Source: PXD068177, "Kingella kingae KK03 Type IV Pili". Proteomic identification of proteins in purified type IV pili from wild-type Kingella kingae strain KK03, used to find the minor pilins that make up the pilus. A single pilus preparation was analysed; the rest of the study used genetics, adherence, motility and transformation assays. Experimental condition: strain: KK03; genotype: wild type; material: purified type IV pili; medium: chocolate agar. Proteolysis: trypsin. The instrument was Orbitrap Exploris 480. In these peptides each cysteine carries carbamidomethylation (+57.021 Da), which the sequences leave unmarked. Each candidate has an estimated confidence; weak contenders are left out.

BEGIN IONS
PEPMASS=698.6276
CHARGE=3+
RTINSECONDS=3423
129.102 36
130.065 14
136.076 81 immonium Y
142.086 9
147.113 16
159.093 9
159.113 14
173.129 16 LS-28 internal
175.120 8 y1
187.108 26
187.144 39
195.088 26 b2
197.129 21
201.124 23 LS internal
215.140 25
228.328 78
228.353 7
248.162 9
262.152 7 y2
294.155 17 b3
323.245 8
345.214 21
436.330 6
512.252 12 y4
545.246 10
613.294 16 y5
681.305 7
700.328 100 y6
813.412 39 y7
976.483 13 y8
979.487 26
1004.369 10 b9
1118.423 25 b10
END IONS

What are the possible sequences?
1) GHVYDDDSDNYLSTSYSR (confidence 99%)

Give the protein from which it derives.
Uncharacterized protein (NCTC10529_00020, A0AAX2J1G6), residues 55 to 72.